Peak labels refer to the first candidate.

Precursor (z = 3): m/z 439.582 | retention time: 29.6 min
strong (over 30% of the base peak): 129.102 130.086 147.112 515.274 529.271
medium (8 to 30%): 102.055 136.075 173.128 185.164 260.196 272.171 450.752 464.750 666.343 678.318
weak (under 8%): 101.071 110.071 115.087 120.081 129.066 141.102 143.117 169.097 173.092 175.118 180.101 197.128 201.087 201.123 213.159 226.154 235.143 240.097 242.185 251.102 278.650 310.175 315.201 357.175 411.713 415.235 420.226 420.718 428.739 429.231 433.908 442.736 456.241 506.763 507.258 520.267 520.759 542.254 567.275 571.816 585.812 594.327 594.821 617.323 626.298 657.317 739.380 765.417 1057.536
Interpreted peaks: 102.055 imm(E) | 129.102 y(1)-H2O | 130.086 y(1)-NH3 | 147.112 y(1) | 173.092 int. TA | 173.128 int. SL-CO | 201.087 int. AE | 201.123 int. SL | 242.185 y(2)-H2O | 260.196 y(2) | 278.650 b(4)++ | 420.226 b(7)-H2O++ | 420.718 b(7)-NH3++ | 429.231 b(7)++ | 433.908 parent-NH3+++ | 456.241 b(8)-NH3++ | 464.750 b(8)++ | 520.267 b(9)-H2O++ | 520.759 b(9)-NH3++ | 529.271 b(9)++ | 571.816 y(10)-H2O++ | 585.812 b(10)++ | 626.298 b(5)-NH3 | 739.380 b(6)-NH3 | 1057.536 b(9)
Candidate peptides: {"RNRESLTAEIK": "99%"}
Theoretical neutral mass: 1315.7208 Da | Matched intensity: 61% | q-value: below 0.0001 | Neutral mass: 1315.724 Da

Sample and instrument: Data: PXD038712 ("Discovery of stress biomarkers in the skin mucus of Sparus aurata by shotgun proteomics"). The biological material was derived from Sparus aurata. Sample conditions: material: skin mucus; treatment: hypoxia. Cleaved with trypsin. The peptides were measured on Q Exactive.